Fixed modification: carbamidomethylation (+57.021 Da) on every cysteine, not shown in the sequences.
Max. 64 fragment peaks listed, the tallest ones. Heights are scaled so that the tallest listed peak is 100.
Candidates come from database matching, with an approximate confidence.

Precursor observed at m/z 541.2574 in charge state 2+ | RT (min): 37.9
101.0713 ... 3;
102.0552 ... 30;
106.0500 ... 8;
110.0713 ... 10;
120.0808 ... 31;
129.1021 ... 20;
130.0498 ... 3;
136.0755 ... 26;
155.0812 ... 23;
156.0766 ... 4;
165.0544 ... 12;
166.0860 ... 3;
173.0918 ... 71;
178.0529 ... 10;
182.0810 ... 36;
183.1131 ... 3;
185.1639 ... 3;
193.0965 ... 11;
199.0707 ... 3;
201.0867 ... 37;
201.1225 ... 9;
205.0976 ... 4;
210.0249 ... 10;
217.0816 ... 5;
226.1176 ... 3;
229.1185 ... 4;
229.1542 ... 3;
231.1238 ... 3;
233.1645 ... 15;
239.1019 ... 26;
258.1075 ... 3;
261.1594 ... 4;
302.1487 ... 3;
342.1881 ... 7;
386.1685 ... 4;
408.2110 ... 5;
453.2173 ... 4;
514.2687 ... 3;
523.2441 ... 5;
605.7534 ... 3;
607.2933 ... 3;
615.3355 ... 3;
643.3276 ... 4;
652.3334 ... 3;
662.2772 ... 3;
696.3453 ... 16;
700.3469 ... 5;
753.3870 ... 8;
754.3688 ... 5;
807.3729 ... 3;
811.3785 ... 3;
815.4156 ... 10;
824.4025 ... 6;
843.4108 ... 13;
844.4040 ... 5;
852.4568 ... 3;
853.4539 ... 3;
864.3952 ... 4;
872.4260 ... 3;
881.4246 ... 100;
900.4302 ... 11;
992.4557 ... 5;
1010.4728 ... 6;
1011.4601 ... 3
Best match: AEGQRPGFGY
Certainty: 0.99
Could also be: -
Formula: C48H68N14O15
Theoretical neutral mass: 1080.4989 Da
Matched intensity: 69%
Bond coverage: 7 of 9
Taxon: Homo sapiens
Residues the ladder does not order: R5-G7
Explained peaks: 101.07 = imm. Q | 102.06 = imm. E | 120.08 = imm. F | 136.08 = imm. Y | 155.08 = internal-PG | 173.09 = a_2+ | 182.08 = y_1+ | 201.09 = b_2+ | 205.10 = internal-GF | 239.10 = y_2+ | 258.11 = b_3+ | 302.15 = internal-PGF | 342.19 = internal-GQR | 386.17 = b_4+ | 696.35 = b_7+ | 807.37 = y_7-NH3+ | 815.42 = a_8+ | 824.40 = y_7+ | 843.41 = b_8+ | 864.40 = y_8-NH3+ | 881.42 = y_8+ | 900.43 = b_9+ | 992.46 = y_9-H2O+ | 1010.47 = y_9+

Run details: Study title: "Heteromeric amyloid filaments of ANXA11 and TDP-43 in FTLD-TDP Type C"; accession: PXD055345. Taxon: Homo sapiens. Sample details: material: prefrontal cortex, sarkosyl-insoluble filament extract; clinical group: FTLD-TDP type C; extract: sarkosyl-insoluble, chymotrypsin digest; fraction: 1. The proteins were cleaved with chymotrypsin. Mass spectrometer Q Exactive Plus, fragmentation HCD.